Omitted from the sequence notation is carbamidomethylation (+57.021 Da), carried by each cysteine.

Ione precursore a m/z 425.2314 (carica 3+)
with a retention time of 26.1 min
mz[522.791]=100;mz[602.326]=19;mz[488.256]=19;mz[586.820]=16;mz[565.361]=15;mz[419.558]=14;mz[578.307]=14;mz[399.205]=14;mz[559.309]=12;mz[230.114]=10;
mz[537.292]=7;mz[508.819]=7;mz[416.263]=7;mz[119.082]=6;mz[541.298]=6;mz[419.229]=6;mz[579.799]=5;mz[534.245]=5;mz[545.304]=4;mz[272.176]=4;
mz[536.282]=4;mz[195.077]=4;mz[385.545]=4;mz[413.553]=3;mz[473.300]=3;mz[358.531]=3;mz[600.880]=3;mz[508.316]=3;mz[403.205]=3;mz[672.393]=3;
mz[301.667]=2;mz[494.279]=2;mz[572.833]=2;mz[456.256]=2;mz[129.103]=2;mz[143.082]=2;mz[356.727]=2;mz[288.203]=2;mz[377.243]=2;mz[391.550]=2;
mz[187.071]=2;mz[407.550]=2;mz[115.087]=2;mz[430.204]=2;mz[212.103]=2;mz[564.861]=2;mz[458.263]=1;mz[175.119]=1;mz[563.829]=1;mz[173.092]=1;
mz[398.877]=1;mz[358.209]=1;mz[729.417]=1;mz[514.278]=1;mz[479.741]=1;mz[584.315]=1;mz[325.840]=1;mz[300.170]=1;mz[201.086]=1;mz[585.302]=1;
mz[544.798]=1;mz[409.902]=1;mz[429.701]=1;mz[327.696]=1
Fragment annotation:
y1: 175.12
y3: 403.21
y4: 534.25
y8^2+: 494.28
y9^2+: 522.79
y10^2+: 586.82
y10^3+: 391.55
b2: 230.11
y9-NH3^2+: 514.28
y10-NH3^2+: 578.31
b2-H2O: 212.10
p-H2O^3+: 419.23
p-NH3^3+: 419.56
Top candidate: TQGLRAIMNNR
Confidence: 0.99
Lower-ranked matches: n/a
PTMs: none
Elemental formula: C51H92N20O16S
Error: +0.2 ppm

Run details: Sample details: run type: standard. Frag. method: HCD. Origin: chemical peptide synthesis.